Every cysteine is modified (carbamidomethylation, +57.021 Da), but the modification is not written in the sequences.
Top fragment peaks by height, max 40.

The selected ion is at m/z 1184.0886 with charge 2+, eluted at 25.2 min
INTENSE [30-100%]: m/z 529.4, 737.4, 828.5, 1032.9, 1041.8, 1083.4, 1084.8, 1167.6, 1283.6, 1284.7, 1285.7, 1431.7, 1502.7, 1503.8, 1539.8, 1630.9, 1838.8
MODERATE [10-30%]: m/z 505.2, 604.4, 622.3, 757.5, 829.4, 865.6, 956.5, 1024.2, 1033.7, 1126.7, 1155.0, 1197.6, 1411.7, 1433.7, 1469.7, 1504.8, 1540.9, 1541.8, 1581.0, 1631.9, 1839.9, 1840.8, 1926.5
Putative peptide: LGDQHADKAFSIQGAPSDSGPLR
Posterior probability: 99%
Modified residues: none; Calculated monoisotopic mass: 2366.1615 Da; Explained intensity: 68%; Cleavages seen: 11 of 22; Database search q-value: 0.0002; Observed mass: 2366.163 Da
Peak annotations:
- y5, 529.4
- b6-H2O, 604.4
- b6, 622.3
- b7, 737.4
- y8, 828.5
- y8 13C, 829.4
- b8, 865.6
- y10, 956.5
- y20 2+, 1041.8
- b10, 1083.4
- y11, 1084.8
- y12, 1197.6
- b12, 1283.6
- y13, 1284.7
- y13 13C, 1285.7
- b13, 1411.7
- y14, 1431.7
- y15, 1502.7
- y15 13C, 1503.8
- b15, 1539.8
- b15 13C, 1540.9
- y16, 1630.9
- y16 13C, 1631.9
- b18, 1838.8
- b18 13C, 1839.9

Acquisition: The sample originates from Rattus norvegicus. Retinal protein extraction, reduction, alkylation and trypsin digestion; nanoLC on a 15 cm EASY-Spray PepMap C18 column with a 2 h gradient; data-dependent CID MS/MS on an LTQ Orbitrap Velos Pro; two technical repeats per sample. The digest was prepared with trypsin. Mass spectrometer used: LTQ Orbitrap Velos. Fragment m/z values are accurate only to about 0.5.